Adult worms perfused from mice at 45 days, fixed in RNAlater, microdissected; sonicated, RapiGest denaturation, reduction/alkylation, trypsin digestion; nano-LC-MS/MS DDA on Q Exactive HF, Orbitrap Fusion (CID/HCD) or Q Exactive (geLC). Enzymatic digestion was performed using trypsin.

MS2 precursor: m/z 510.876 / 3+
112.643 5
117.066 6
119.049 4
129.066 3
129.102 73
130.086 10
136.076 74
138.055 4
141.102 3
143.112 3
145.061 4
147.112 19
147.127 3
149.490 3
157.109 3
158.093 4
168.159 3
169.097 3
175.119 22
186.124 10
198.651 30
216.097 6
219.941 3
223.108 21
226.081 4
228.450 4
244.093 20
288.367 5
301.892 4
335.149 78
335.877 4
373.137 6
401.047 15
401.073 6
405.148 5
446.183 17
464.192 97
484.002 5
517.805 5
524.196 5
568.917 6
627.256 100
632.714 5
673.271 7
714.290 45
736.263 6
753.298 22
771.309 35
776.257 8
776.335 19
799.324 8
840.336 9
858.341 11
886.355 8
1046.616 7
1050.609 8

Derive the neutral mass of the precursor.
1529.606 Da = 3 × (m/z − 1.00728).

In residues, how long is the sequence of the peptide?
A total of 13 residues.

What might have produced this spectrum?
GKNEEDSGSYEC(cam)R (firm, 98%)

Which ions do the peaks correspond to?
117.066 int. SG-CO, 136.076 imm Y, 145.061 int. SG, 157.109 y(1)-H2O, 158.093 y(1)-NH3, 169.097 b(2)-NH3, 175.119 y(1), 186.124 b(2), 216.097 int. NE-CO, 226.081 int. NE-H2O, 244.093 int. NE, 335.149 y(2), 373.137 int. NEE, 446.183 y(3)-H2O, 464.192 y(3), 627.256 y(4), 714.290 y(5), 753.298 y(6)-H2O, 771.309 y(6), 799.324 b(8)-H2O, 840.336 y(7)-H2O, 858.341 y(7), 886.355 b(9)-H2O

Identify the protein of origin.
Hemicentin-1 (A0A5K4FDL1), residues 1206 to 1218.

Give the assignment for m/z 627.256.
Identity of m/z 627.256: y(4) - the last 4 residues (YECR), charge 1+.